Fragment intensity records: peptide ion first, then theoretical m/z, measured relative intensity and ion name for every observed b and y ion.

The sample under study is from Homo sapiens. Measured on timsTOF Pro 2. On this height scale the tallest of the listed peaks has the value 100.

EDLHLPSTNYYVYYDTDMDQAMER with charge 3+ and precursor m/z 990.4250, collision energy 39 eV
504.243 / 37 = b9(2+); 506.239 / 47 = y4; 608.304 / 100 = b5; 667.307 / 67 = b11(2+); 749.325 / 84 = y6;
880.365 / 52 = y7; 1096.440 / 24 = y9; 1333.606 / 35 = b11

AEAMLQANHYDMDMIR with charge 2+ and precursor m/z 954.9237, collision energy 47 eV
175.119 / 4 = y1; 403.165 / 100 = b4; 419.243 / 47 = y3; 516.249 / 43 = b5; 534.270 / 79 = y4;
644.307 / 49 = b6; 715.344 / 21 = b7; 780.338 / 32 = y6; 943.401 / 16 = y7; 1080.460 / 30 = y8;
1194.503 / 33 = y9; 1265.540 / 26 = y10; 1393.599 / 67 = y11; 1621.644 / 5 = b14

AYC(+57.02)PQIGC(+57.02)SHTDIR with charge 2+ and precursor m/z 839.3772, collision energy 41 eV
235.108 / 67 = b2; 288.203 / 65 = y2; 395.138 / 100 = b3; 504.278 / 90 = y4; 728.369 / 39 = y6;
733.334 / 52 = b6; 888.399 / 40 = y7; 945.421 / 55 = y8; 1058.505 / 27 = y9; 1283.616 / 64 = y11;
1390.551 / 16 = b12; 1503.635 / 88 = b13

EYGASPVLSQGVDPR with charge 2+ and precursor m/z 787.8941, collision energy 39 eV
272.172 / 52 = y2; 350.135 / 65 = b3; 421.172 / 47 = b4; 508.204 / 76 = b5; 543.289 / 68 = y5;
605.257 / 88 = b6; 671.347 / 100 = y6; 704.325 / 76 = b7; 758.379 / 67 = y7; 817.409 / 53 = b8;
871.463 / 54 = y8; 970.532 / 36 = y9; 1067.584 / 36 = y10; 1089.521 / 28 = b11; 1154.616 / 58 = y11;
1282.675 / 7 = y13

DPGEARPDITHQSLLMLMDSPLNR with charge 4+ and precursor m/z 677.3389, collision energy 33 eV
399.151 / 13 = b4; 402.246 / 65 = y3; 470.188 / 27 = b5; 473.245 / 29 = y8(2+); 499.299 / 47 = y4;
586.331 / 73 = y5; 595.283 / 29 = b11(2+); 626.289 / 16 = b6; 659.313 / 25 = b12(2+); 701.358 / 66 = y6;
702.829 / 56 = b13(2+); 723.342 / 20 = b7; 759.371 / 76 = b14(2+); 759.394 / 21 = y13(2+); 815.913 / 100 = b15(2+);
832.398 / 56 = y7; 838.369 / 25 = b8; 881.433 / 71 = b16(2+); 937.975 / 21 = b17(2+); 945.482 / 62 = y8;
951.453 / 18 = b9; 1003.495 / 20 = b18(2+); 1052.501 / 14 = b10; 1076.523 / 5 = y9; 1189.560 / 18 = b11

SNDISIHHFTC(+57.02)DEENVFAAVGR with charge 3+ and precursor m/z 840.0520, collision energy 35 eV
317.109 / 35 = b3; 402.246 / 52 = y4; 473.283 / 62 = y5; 517.225 / 43 = b5; 620.352 / 70 = y6;
719.420 / 39 = y7; 833.463 / 23 = y8; 904.427 / 31 = b8; 949.902 / 100 = b16(2+); 962.505 / 38 = y9;
1044.981 / 54 = y18(2+); 1152.543 / 91 = b10; 1159.037 / 49 = y20(2+); 1206.575 / 23 = y11

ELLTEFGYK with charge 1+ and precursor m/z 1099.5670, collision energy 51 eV
367.198 / 32 = y3; 457.266 / 77 = b4; 514.266 / 57 = y4; 643.309 / 100 = y5; 733.377 / 45 = b6;
744.356 / 73 = y6; 790.398 / 87 = b7; 857.440 / 33 = y7; 953.461 / 74 = b8